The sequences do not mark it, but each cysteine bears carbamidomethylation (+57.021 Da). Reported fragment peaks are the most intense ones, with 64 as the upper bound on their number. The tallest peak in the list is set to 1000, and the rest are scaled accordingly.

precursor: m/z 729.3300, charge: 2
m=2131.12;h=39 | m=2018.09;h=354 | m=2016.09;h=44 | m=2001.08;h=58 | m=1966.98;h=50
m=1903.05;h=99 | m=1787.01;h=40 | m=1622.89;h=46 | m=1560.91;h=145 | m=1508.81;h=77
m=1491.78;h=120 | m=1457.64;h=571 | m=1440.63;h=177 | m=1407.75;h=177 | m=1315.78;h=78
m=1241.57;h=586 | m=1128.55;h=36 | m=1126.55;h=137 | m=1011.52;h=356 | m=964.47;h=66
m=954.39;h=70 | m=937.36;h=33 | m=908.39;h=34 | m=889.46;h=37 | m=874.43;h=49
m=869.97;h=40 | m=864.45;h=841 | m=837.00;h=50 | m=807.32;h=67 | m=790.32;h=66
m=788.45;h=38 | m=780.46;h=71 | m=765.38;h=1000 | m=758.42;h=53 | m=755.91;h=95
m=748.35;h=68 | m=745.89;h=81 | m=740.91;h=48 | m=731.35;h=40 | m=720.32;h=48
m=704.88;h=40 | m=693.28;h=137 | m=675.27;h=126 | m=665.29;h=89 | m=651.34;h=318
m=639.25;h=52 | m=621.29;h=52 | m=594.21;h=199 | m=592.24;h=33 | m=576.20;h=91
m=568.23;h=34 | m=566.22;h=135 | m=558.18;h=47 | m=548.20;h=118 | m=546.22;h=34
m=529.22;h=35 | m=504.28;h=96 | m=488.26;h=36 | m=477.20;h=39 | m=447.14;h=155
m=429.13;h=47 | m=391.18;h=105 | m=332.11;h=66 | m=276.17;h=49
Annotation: 391.18 -> y3, 651.34 -> y5, 765.38 -> y6, 864.45 -> y7, 1011.52 -> y8, 1126.55 -> y9, 1241.57 -> y10, 621.29 -> y10^2, 332.11 -> b3, 447.14 -> b4, 594.21 -> b5, 693.28 -> b6, 807.32 -> b7, 954.39 -> b8, 748.35 -> y6-NH3, 576.20 -> b5-H2O, 675.27 -> b6-H2O, 937.36 -> b8-NH3, 720.32 -> precursor-H2O^2, 1457.64 -> precursor, 477.20 -> internal DDFV
Putative peptide: SEDDFVNFLN[Deamidated]EK, highly likely, 95%
PTMs: deamidation on N10; Calculated mass: 1456.6358 Da; Explained intensity: 62%; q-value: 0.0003

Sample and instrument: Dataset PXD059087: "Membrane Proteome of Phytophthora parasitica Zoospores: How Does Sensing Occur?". The material is from Phytophthora nicotianae. Sample details: material: zoospore flagella membrane fraction; time: zoospore stage; medium: V8 liquid medium, then 2% water agar for 7 days, zoospores released in water; extract: membrane-enriched (Mem-PER), SDS-PAGE gel band in-gel tryptic digest. The digesting enzyme was trypsin. Which instrument? timsTOF Pro.